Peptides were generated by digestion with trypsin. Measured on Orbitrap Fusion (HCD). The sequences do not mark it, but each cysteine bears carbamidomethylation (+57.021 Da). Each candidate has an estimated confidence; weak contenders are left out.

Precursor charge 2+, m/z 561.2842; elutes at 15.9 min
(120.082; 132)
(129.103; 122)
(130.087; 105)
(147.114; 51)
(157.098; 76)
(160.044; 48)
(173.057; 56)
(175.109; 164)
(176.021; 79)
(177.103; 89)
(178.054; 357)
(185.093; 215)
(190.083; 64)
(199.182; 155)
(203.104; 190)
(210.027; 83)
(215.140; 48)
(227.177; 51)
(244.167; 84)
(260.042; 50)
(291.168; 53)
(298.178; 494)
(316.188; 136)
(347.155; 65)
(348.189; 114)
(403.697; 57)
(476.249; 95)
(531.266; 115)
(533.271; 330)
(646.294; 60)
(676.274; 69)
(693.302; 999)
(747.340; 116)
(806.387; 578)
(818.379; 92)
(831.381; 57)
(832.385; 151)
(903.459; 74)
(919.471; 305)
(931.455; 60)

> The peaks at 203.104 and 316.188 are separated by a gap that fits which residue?
The spacing of 113.084 matches leucine or isoleucine (L/I), whose residue mass is 113.084.

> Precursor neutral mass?
Subtract 1.00728 from the m/z and multiply the result by 2: 1120.554 Da.

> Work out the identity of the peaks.
y1 +K 147.114
y3 +SG 291.168
y4 +G 348.189
y6 +GA 476.249
y7 +G 533.271
y8 +C 693.302
y8^2 347.155
y9 +I 806.387
y9^2 403.697
y10 +L 919.471
b2 +TT 203.104
b3 +L 316.188
y1-H2O 129.103
y1-NH3 130.087
y8-NH3 676.274
b2-H2O 185.093
b3-H2O 298.178
a2 175.109
int LI-CO 199.182
int TL 215.140
int LI 227.177

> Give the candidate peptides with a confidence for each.
TTLICGGAGSGK, 0.99

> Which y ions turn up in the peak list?
y1, y3, y4, y6, y7, y8, y9 and y10.

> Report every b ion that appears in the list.
b2 and b3.